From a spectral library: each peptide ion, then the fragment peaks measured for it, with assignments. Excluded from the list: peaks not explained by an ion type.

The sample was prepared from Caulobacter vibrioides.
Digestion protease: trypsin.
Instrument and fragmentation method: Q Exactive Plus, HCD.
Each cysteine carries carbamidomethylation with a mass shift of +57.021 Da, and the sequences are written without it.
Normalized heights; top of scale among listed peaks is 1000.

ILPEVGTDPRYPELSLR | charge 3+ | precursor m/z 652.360
136.076|24 [imm Y],175.119|43 [y1],199.108|71 [internal PE-CO],199.180|138 [a2],227.103|137 [internal PE],
227.175|46 [b2],254.161|20 [internal PR],326.171|54 [internal PEV],373.170|41 [internal VGTD],488.318|32 [y4],
557.307|25 [y9-NH3(2+)],565.820|1000 [y9(2+)],599.267|103 [internal PEVGTD],643.322|18 [internal PRYPE],702.366|50 [y12(2+)],
714.410|17 [y6],751.901|98 [y13(2+)],816.422|43 [y14(2+)],864.949|133 [y15(2+)],877.476|24 [y7],
1130.627|20 [y9]
Assignment confidence: confident, 99%

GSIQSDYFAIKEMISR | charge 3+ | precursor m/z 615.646
136.076|968 [imm Y],145.061|128 [b2],173.128|359 [internal SI-CO],175.118|201 [y1],201.123|85 [internal SI],
230.151|46 [a3],240.134|574 [b3-H2O],242.150|251 [internal IQ],251.102|113 [internal DY-CO],258.145|142 [b3],
262.150|164 [y2],279.097|83 [internal DY],283.144|100 [internal YF-CO],311.139|79 [internal YF],313.115|109 [internal QSD-H2O],
331.125|114 [internal QSD],366.129|278 [internal SDY],375.235|137 [y3],382.211|122 [y6(2+)],426.164|41 [internal DYF],
474.271|164 [y8(2+)],494.189|41 [internal QSDY],497.203|46 [internal DYFA],506.277|329 [y4],513.198|82 [internal SDYF],
547.805|301 [y9(2+)],629.336|444 [y10(2+)],635.318|616 [y5],686.850|229 [y11(2+)],721.355|77 [y12-H2O(2+)],
730.366|797 [y12(2+)],763.412|1000 [y6],785.387|313 [y13-H2O(2+)],785.883|842 [y13-NH3(2+)],794.392|298 [y13(2+)],
876.495|616 [y7],947.531|726 [y8],1094.600|413 [y9],1257.661|109 [y10],1372.698|47 [y11],
1459.724|126 [y12]
Assignment confidence: confident, 99%

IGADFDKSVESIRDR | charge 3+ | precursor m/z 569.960
120.081|244 [imm F],129.066|110 [internal GA],143.118|154 [a2],159.113|81 [internal SV-CO],171.113|431 [b2],
175.119|584 [y1],187.072|41 [internal AD],187.107|53 [internal SV],235.107|65 [internal DF-CO],242.149|60 [b3],
244.092|141 [internal GAD],263.103|49 [internal DF],290.146|43 [y2],323.684|118 [y5(2+)],357.176|60 [b4],
481.257|200 [y8(2+)],489.579|190 [y12(3+)],513.259|212 [y13(3+)],532.267|770 [y14(3+)],536.298|67 [y9-H2O(2+)],
545.304|647 [y9(2+)],594.306|49 [y10-NH3(2+)],602.818|303 [y10(2+)],667.348|54 [y11-H2O(2+)],667.838|56 [y11-NH3(2+)],
676.351|515 [y11(2+)],725.354|81 [y12-NH3(2+)],733.864|350 [y12(2+)],769.383|203 [y13(2+)],788.893|124 [y14-H2O(2+)],
789.386|253 [y14-NH3(2+)],797.893|1000 [y14(2+)],944.481|69 [y8-NH3]
Assignment confidence: confident, 99%

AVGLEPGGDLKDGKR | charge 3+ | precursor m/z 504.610
129.102|39 [internal VG-CO],143.118|1000 [a2],155.081|22 [internal PG],157.097|11 [internal VG],171.113|442 [b2],
175.119|115 [y1],212.102|12 [internal PGG],215.139|14 [internal LE-CO],228.134|113 [b3],230.077|26 [internal GGD],
243.134|14 [internal LE],270.182|12 [internal VGL],300.155|32 [internal GLE],302.182|15 [y5(2+)],327.129|80 [internal PGGD],
358.724|41 [y6(2+)],360.235|163 [y3],440.214|18 [internal PGGDL],444.747|32 [y8(2+)],473.259|93 [y9(2+)],
475.262|71 [y4],512.779|40 [y10-H2O(2+)],521.785|878 [y10(2+)],577.301|269 [y11-H2O(2+)],586.306|44 [y11(2+)],
603.357|55 [y5],662.357|12 [y13-H2O(2+)],671.358|125 [y13(2+)],716.439|78 [y6],831.468|17 [y7],
888.488|29 [y8],945.510|78 [y9],1024.544|11 [y10-H2O],1042.563|236 [y10],1171.603|17 [y11]
Assignment confidence: confident, 99%